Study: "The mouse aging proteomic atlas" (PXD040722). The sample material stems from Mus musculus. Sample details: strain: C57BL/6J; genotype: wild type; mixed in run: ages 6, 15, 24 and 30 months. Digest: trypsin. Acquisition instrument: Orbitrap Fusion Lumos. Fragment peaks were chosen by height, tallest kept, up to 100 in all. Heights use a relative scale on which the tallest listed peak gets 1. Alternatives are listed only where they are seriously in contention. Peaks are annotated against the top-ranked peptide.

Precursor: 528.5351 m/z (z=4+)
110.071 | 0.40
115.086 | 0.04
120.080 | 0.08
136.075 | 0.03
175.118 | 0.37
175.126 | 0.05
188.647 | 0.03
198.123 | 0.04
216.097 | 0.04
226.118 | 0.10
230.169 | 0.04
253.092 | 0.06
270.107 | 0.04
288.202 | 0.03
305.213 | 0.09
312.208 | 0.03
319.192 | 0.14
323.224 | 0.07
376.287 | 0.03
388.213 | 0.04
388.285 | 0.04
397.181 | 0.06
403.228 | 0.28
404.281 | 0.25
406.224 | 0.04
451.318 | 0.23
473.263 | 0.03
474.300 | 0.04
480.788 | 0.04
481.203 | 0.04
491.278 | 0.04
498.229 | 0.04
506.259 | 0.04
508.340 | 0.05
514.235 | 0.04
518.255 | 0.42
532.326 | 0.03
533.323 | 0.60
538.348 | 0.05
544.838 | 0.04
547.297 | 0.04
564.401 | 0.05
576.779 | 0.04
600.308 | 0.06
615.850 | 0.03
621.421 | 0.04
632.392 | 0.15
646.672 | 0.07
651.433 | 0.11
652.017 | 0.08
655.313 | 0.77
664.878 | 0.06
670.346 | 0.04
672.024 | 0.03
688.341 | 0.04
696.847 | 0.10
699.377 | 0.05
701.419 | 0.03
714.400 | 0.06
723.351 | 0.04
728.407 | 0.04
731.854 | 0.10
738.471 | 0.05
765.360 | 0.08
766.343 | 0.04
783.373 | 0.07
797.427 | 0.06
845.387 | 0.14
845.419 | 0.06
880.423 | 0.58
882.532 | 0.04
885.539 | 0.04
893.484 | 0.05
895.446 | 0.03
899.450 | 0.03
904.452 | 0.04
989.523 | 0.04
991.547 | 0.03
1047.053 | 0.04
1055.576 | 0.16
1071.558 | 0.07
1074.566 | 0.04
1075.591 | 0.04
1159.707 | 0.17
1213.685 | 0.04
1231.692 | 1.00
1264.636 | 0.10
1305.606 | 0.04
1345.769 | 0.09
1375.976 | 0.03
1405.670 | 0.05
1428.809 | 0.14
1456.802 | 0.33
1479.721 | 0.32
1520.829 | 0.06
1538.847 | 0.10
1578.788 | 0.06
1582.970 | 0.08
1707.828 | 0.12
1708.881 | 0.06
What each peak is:
1231.692: b8+
655.313: y5+
533.323: b2+
880.423: y7+
518.255: y4+
110.071: Imm-H
175.118: y1+
1456.802: b10+
1479.721: y12+
403.228: y3+
404.281: b1+
632.392: b3+
1428.809: a10+
1707.828: y14+
731.854: y12-NH3++
696.847: y11++
1264.636: y10+
226.118: PQ internal
305.213: tag ion
765.360: y6-H2O+
783.373: y6+
1578.788: y13+
253.092: HD internal
1708.881: b12+
664.878: b9++
845.419: y14-H2O++
797.427: b11++
481.203: HDLD internal
688.341: y11-NH3++
766.343: y6-NH3+
1213.685: b8-H2O+
498.229: y8++
198.123: PQ-CO internal
216.097: SQ internal
376.287: a1+
701.419: b4-H2O+
Top hit: [+304.2071]-VEVSQLRDPQHDLDR
How sure: high
Molecular formula: C83[13C]7H148N26[15N]2O30; Bond coverage: 12 of 14; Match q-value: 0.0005; Measured neutral mass: 2110.111 Da; Termini: one end was not made by the enzyme; Stretches of unproven order: L6-R7, L13-D14